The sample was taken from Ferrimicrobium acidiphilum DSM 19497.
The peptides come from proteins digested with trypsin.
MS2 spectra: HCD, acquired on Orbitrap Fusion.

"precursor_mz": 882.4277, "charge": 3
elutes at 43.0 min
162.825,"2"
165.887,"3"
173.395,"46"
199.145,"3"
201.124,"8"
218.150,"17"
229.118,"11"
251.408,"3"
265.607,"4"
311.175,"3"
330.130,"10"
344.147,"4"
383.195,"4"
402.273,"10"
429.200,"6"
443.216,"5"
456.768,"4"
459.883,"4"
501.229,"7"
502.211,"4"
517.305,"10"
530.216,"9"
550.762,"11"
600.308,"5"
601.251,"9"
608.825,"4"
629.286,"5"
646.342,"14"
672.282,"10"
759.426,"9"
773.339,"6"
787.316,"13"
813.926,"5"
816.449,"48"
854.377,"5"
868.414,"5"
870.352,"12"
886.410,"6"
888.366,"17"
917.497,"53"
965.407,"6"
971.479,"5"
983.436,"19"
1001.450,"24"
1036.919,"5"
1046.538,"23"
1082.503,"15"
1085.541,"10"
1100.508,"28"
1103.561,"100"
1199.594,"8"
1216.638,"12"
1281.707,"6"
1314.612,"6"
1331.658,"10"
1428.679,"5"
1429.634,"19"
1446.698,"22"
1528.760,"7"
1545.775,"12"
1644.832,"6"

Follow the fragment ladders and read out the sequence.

Precursor m/z 882.4277, charge 3+, neutral mass 2644.261 Da.

Reading from the C-terminal end, the y series starts at water plus a proton (19.018):
y2 218.150: +199.132 = possibly A + K (order not shown)
y4 402.273: +184.123 = possibly A + L/I (order not shown)
y5 517.305: +115.032 = D
y6 646.342: +129.037 = E
y7 759.426: +113.084 = L/I
y8 816.449: +57.023 = G
y9 917.497: +101.048 = T
y10 1046.538: +129.041 = E
y11 1103.561: +57.023 = G
y12 1216.638: +113.077 = L/I
y13 1331.658: +115.020 = D
y14 1446.698: +115.040 = D
y15 1545.775: +99.077 = V
y16 1644.832: +99.057 = V
Spacing between the final y ion and MH+: 1000.44 = residues left unassigned

b series, read from the N-terminus, beginning at a proton (1.007):
b2 229.118: +228.111 = possibly D + L/I, or E + V, or M + P (order not shown)
b3 344.147: +115.029 = D
b ion 530.216: +186.069 = possibly W, or A + D, or E + G (order not shown)
b ion 601.251: +71.035 = A
b ion 672.282: +71.031 = A
b ion 787.316: +115.034 = D
b ion 888.366: +101.050 = T
b ion 1001.450: +113.084 = L/I
b ion 1100.508: +99.058 = V
b ion 1199.594: +99.086 = V
b ion 1314.612: +115.018 = D
b ion 1429.634: +115.022 = D

So far the sequence reads [gap 228.111]D[gap 186.069]AADTLVVDDLGETGLED[gap 184.123][gap 199.132], with masses in place of the unread parts. L is written for L/I.

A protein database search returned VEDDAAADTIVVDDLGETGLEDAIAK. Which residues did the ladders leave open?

Gap 228.111 -> VE (228.111)
Gap 186.069 -> DA (186.064)
Gap 184.123 -> AI (184.121)
Gap 199.132 -> AK (199.132)
Whole peptide: calculated 2644.260 Da, measured 2644.261.

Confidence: confident
Fragment annotation:
1103.56 y11
917.50 y9
816.45 y8
1100.51 b11
1001.45 b10
1046.54 y10
1446.70 y14
983.44 b10-18
1429.63 b14
888.37 b9
218.15 y2
1082.50 b11-18
646.34 y6
787.32 b8
870.35 b9-18
1545.78 y15
1216.64 y12
229.12 b2
330.13 int VDD
1085.54 y11-18
402.27 y4
1331.66 y13
672.28 b7
517.31 y5
601.25 b6
759.43 y7
530.22 b5
201.12 a2
1199.59 b12
1528.76 y15-17
429.20 int VVDD
1314.61 b13
1644.83 y16
813.93 y16-18^2+
600.31 y12-17^2+
1428.68 y14-18
443.22 int VDDL
608.83 y12^2+
344.15 b3
199.15 int VV